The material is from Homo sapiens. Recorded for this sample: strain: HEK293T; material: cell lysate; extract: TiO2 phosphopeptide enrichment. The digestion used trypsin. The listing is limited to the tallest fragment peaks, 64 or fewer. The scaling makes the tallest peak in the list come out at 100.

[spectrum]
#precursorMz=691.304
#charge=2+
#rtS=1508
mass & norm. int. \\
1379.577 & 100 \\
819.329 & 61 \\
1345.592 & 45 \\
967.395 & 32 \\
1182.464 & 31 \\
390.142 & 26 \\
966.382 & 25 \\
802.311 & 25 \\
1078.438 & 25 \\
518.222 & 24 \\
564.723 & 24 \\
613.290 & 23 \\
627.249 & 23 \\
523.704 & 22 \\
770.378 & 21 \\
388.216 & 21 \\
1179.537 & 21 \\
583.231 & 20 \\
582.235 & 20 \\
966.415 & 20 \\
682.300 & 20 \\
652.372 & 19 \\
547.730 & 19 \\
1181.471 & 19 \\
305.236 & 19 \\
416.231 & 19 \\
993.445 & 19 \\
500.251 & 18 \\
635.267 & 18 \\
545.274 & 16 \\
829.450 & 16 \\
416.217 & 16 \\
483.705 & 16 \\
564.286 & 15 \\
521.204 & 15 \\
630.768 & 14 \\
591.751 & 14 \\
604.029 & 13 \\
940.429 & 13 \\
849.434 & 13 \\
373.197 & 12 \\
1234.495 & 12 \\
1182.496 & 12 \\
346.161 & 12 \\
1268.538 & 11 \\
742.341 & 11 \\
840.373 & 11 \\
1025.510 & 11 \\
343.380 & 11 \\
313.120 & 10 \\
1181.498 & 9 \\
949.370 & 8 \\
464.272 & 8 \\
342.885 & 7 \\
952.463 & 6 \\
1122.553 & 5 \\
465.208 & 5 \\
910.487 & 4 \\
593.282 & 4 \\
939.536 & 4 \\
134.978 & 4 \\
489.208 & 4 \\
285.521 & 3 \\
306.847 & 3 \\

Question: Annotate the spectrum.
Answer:
a4+: 388.216
y2+: 390.142
b4+: 416.217
y7++: 483.705
y3+: 489.208
b5-H2O+: 545.274
y8++: 547.730
y9-H2O++: 582.235
precursor-H2O++: 682.300
y6-NH3+: 802.311
y6+: 819.329
y7-NH3+: 949.370
y7+: 966.382
y9+: 1181.498
y9+ iso1: 1182.496
y10+: 1268.538

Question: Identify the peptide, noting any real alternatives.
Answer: LSSQFENSVY(ph)K
Probability correct: 99%